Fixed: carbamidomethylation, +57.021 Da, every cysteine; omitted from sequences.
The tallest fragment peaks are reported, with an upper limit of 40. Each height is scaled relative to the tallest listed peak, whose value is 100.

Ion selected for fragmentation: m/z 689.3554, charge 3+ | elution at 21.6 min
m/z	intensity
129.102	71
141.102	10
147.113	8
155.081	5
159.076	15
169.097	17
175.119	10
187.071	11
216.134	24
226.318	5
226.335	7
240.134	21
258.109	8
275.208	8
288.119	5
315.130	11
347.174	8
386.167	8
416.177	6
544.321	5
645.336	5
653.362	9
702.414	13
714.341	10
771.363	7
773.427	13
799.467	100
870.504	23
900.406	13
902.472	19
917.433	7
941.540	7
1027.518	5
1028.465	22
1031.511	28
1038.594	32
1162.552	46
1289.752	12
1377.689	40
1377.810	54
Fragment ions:
m/z 147.11: y1
m/z 275.21: y2
m/z 702.41: y7
m/z 799.47: y8
m/z 870.50: y9
m/z 941.54: y10
m/z 1038.59: y11
m/z 187.07: b2
m/z 315.13: b3
m/z 386.17: b4
m/z 771.36: b7
m/z 900.41: b8
m/z 1028.47: b9
m/z 129.10: y1-H2O
m/z 159.08: a2
m/z 240.13: PAA internal
Best match: DAQAEKQEQPAAPGPATTKK
Reliability: confident, 99%
Formula: C87H144N26O32
Theoretical neutral mass: 2065.0440 Da
Error: +0.2 ppm
Explained intensity: 51%
Bonds covered: 12 of 19
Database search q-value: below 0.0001
Source protein: Cell cycle exit and neuronal differentiation protein 1 (Cend1, Q5FVI4)
Protein's organism: Rattus norvegicus
Precursor neutral mass: 2065.044 Da
Apparently also in the isolation window: SKMEEQTQQIR (2+, m/z 689.34): y1 175.12, b2 216.13, b3 347.17, y4 544.32, y6 773.43, y7 902.47, y8 1031.51, y9 1162.55

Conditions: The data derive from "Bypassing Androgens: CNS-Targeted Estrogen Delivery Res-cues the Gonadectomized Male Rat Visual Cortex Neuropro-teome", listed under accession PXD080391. The sample material stems from Rattus norvegicus. Conditions of this sample: strain: Brown Norway; material: visual cortex; treatment: orchiectomy. Proteins were digested with trypsin. Instrument | Orbitrap Exploris 480.